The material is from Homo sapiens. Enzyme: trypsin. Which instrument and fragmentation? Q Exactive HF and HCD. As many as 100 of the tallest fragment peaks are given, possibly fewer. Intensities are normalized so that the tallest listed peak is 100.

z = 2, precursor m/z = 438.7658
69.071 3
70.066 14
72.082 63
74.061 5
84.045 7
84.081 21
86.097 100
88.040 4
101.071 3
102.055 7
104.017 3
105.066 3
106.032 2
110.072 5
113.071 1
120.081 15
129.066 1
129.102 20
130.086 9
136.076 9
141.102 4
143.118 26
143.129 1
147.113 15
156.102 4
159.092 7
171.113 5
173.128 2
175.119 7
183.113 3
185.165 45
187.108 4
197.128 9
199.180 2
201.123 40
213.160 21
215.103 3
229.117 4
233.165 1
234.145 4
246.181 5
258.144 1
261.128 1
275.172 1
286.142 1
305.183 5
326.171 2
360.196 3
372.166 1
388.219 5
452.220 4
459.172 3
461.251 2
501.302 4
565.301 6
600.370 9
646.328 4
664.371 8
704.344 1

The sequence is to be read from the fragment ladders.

Precursor at m/z 438.7658 and 2+, hence neutral mass 875.517 Da.

y series | from C-terminus | start H2O + H+ (19.018):
y1 147.113: +128.095 = K
y2 234.145: +87.032 = S
y3 305.183: +71.038 = A
y4 452.220: +147.037 = M(+15.99)
y5 565.301: +113.081 = L/I
y6 664.371: +99.070 = V
Last y -> MH+ (whole peptide): 212.15 = a gap consistent with L/I + V

Partial sequence: <gap 212.15>VLM[+15.9949]ASK. I and L are not distinguished.

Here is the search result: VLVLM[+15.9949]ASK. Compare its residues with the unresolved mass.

VL weighs 212.152, for the gap of 212.15.
Its calculated mass is 875.515 Da, and the precursor gives 875.517.

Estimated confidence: very strong
Ion assignments:
147.113 y1
234.145 y2
305.183 y3
452.220 y4
565.301 y5
664.371 y6
213.160 b2
129.102 y1-H2O
130.086 y1-NH3
388.219 y4-CH4SO
501.302 y5-CH4SO
600.370 y6-CH4SO
185.165 a2
261.128 internal LM[+15.9949]
360.196 internal VLM[+15.9949]
72.082 imm V
84.081 imm K-NH3
86.097 imm L/I